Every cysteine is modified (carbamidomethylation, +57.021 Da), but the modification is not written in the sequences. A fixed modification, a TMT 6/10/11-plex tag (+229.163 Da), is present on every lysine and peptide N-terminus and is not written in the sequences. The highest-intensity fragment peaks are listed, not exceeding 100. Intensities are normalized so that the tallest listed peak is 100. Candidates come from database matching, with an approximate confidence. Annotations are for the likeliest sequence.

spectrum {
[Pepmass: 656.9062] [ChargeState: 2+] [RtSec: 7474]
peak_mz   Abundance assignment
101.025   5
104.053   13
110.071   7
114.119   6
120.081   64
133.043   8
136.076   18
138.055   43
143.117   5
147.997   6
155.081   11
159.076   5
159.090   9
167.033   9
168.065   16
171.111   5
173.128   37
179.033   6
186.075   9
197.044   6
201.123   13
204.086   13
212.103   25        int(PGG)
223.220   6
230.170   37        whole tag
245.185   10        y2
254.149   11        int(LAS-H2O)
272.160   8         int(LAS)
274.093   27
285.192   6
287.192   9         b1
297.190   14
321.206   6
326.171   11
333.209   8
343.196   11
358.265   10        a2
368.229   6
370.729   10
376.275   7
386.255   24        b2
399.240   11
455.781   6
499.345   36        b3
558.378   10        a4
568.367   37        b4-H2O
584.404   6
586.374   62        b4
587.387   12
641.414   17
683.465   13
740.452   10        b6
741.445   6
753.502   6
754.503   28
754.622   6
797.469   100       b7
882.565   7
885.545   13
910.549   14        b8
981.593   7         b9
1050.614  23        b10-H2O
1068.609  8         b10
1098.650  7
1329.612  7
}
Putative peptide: GVLSPGGLASLL
Match confidence: 99%
Modifications: only the fixed ones | Elemental formula: C57[13C]4H106N13[15N]O17 | Theoretical neutral mass: 1311.7965 Da | Bonds covered: 9 of 11 | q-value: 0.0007 | Precursor neutral mass: 1311.798 Da | Termini: one end was not made by the enzyme | Residues the ladder does not order: P5-G6

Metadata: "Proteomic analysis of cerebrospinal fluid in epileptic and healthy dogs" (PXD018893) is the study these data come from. organism=Canis lupus familiaris. Cleavage enzyme: trypsin. What were the spectra measured on? Q Exactive Plus.